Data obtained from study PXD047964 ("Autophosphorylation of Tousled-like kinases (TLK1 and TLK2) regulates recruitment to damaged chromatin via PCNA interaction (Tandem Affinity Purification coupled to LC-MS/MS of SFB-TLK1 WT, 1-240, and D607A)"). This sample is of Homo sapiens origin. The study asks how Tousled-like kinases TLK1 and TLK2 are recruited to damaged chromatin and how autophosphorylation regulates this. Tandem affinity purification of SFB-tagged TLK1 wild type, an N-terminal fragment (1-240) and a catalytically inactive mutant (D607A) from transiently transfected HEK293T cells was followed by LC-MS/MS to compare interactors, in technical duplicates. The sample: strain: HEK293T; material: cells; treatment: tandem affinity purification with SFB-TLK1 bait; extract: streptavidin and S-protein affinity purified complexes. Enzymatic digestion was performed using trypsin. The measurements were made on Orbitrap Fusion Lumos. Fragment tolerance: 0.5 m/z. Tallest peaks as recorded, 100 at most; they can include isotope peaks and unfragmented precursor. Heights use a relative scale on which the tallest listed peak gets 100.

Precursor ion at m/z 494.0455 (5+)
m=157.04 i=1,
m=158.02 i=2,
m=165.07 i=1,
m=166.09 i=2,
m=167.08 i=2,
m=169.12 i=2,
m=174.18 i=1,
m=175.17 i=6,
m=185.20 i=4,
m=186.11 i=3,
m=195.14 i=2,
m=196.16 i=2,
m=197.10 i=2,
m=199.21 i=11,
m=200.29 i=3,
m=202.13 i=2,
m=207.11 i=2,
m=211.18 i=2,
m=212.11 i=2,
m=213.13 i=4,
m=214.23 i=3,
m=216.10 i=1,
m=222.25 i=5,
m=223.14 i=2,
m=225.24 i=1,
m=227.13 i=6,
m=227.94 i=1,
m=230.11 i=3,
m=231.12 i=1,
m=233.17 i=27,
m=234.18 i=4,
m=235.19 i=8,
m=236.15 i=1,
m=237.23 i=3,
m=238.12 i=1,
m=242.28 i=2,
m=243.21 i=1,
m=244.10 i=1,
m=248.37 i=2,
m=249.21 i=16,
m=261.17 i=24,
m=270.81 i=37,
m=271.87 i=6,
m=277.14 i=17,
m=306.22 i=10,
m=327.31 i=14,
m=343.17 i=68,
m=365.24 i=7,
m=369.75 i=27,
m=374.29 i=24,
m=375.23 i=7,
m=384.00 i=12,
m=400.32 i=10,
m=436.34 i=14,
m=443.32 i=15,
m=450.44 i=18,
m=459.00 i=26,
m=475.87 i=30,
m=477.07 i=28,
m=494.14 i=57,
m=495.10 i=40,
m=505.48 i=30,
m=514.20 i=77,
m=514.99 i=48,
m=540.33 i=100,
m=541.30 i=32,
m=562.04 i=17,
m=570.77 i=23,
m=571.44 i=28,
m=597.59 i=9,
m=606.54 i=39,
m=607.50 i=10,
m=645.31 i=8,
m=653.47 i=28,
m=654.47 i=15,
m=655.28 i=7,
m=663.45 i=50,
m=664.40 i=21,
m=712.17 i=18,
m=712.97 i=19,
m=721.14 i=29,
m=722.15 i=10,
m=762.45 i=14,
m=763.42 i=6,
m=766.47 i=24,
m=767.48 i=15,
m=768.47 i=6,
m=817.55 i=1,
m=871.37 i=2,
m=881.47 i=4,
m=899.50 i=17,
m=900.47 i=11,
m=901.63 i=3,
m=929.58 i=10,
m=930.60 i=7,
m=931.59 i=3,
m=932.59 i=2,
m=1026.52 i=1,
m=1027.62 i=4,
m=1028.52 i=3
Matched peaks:
175.17: y(1)
306.22: y(2)
443.32: y(3)
222.25: y(3)²⁺
540.33: y(4)
270.81: y(4)²⁺
653.47: y(5)
327.31: y(5)²⁺
766.47: y(6)
384.00: y(6)²⁺
929.58: y(7)
762.45: b(6)
899.50: b(7)
450.44: b(7)²⁺
1027.62: b(8)
570.77: b(9)²⁺
606.54: b(10)²⁺
227.13: b(2)-H2O
645.31: b(5)-H2O
881.47: b(7)-H2O
597.59: b(10)-H2O²⁺
514.20: b(8)²⁺ or y(8)²⁺
663.45: b(11)²⁺ or b(5)
541.30: y(4) M+1
654.47: y(5) M+1
763.42: b(6) M+1
900.47: b(7) M+1
930.60: y(7) M+1
1028.52: b(8) M+1
Possible peptides: {"EDRFDVHQLANDPYLLPHMR": "99%"}
Mods: none | Chemical formula: C109H164N32O32S | Calculated mass: 2465.1910 Da | Share of listed intensity explained: 43% | Bonds covered: 12 of 19 | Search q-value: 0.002 | Order taken from the database: E1-V6, N11-P13